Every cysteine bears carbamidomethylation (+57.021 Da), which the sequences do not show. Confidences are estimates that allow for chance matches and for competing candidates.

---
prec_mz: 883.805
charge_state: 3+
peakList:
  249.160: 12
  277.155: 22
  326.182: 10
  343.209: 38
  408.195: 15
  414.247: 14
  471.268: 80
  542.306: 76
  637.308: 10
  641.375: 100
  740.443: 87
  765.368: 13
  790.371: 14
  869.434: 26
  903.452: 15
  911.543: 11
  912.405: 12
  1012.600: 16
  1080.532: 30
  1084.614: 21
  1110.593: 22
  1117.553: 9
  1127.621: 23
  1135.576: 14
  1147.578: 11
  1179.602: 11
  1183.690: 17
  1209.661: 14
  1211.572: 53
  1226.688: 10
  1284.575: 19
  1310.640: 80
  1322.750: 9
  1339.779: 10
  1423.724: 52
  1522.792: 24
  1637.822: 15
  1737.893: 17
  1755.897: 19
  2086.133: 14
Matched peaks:
y3 343.21
y4 414.25
y5 471.27
y6 542.31
y7 641.38
y8 740.44
y9 911.54
y10 1012.60
y11 1127.62
y12 1226.69
y13 1339.78
b2 277.16
b3 408.20
b7 869.43
b9 1080.53
b10 1211.57
b11 1310.64
b12 1423.72
b13 1522.79
b14 1637.82
y3-NH3 326.18
y11-NH3 1110.59
y12-NH3 1209.66
y13-NH3 1322.75
a2 249.16
Proposed peptide: YLMLPHNPNMVIVDTK[+43.0058]VVAGAPAR
Assignment confidence: fairly high, 90%
Mods: carbamylation on K16
Formula: C118H193N33O32S2
Bond coverage: 16 of 23
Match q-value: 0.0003

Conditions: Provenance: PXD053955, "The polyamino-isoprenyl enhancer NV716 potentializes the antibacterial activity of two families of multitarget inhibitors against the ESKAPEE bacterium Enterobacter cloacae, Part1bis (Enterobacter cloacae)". Species: Enterobacter cloacae. Peptides were generated by digestion with trypsin. Acquisition was done on Q Exactive Plus. Fragment peaks have been charge-reduced to 1+ wherever their charge could be determined.